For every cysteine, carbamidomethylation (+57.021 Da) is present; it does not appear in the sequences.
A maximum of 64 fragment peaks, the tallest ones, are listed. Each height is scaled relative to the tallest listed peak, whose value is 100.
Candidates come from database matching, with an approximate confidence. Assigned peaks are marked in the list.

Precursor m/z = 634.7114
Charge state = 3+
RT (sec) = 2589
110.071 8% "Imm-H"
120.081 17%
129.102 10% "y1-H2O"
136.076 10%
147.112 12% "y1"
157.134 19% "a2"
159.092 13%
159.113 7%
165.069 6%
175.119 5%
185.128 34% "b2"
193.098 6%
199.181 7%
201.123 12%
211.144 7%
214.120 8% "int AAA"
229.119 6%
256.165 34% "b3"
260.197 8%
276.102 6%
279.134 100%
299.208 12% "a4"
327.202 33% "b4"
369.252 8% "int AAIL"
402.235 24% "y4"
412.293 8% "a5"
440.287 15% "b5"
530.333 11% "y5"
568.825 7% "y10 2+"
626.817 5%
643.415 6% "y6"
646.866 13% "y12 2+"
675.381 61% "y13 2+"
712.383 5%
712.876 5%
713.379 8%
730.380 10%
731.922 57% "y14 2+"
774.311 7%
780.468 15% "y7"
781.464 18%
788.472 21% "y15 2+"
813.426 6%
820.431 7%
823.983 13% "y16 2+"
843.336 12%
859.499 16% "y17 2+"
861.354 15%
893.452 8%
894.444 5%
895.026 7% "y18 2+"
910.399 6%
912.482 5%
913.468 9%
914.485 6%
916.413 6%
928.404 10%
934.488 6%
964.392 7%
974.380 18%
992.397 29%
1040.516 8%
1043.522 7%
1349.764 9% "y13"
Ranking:
#1 LAAAILGGVDQIHIKPGTK: 99%
Mods: none | Molecular formula: C86H148N24O24 | Calculated mass: 1901.1098 Da | Share of listed intensity explained: 51% | Bond coverage: 13 of 18 | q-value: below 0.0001 | Observed mass: 1901.112 Da

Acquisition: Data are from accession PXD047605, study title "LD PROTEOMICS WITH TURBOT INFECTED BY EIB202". The sample originates from Scophthalmus maximus. Recorded for this sample: material: liver lipid droplets; time: 48 hours post-injection; treatment: PBS injection (control). Proteolytic enzyme: trypsin. Acquisition: HCD on Q Exactive HF.